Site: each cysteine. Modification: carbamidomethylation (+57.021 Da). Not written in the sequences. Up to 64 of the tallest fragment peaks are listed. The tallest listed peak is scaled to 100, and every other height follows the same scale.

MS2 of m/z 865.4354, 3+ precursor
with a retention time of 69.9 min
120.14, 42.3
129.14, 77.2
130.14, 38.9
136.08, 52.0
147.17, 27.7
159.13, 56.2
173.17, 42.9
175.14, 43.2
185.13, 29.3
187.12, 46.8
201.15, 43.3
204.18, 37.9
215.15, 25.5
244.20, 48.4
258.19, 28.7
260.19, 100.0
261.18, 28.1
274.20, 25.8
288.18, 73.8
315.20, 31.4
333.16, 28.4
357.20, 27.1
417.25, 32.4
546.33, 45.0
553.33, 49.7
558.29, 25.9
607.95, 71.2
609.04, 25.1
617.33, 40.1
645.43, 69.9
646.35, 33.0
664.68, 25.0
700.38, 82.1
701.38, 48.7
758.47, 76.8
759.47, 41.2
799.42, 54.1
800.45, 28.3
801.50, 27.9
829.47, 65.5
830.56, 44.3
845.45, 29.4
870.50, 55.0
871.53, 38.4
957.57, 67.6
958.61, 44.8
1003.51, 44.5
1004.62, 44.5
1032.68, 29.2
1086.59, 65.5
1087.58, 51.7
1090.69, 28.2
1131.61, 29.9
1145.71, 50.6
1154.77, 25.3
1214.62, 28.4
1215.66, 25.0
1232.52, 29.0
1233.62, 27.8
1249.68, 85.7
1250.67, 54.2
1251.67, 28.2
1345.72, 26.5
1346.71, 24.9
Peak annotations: 175.14: y1; 417.25: y3; 546.33: y4; 645.43: y5; 758.47: y6; 829.47: y7; 957.57: y8; 1086.59: y9; 1249.68: y10; 201.15: b2; 1003.51: b9; 1131.61: b10; 1232.52: b11; 1345.72: b12; 1214.62: b11-H2O; 173.17: a2; 274.20: a3; 664.68: b12-H2O²⁺ or b12-NH3²⁺; 136.08: immonium Y; 646.35: y5 isotope; 759.47: y6 isotope; 830.56: y7 isotope; 958.61: y8 isotope; 1087.58: y9 isotope; 1215.66: b11-H2O isotope; 1233.62: b11 isotope; 1250.67: y10 isotope; 1346.71: b12 isotope
Candidate: SLTEDRDSVQTLYEQALVEIER
How sure: secure
Other candidates: none close
Modified residues: none
Elemental formula: C110H180N30O42
Precursor neutral mass: 2593.284 Da

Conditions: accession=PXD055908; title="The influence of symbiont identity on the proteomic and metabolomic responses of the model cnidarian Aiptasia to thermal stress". Source organism: Exaiptasia diaphana. Sample details: material: host tissue fraction (symbionts removed). The protein sample was treated with trypsin for digestion. Recorded with HCD fragmentation (instrument: Orbitrap Fusion Lumos). Fragment m/z values are accurate only to about 0.5.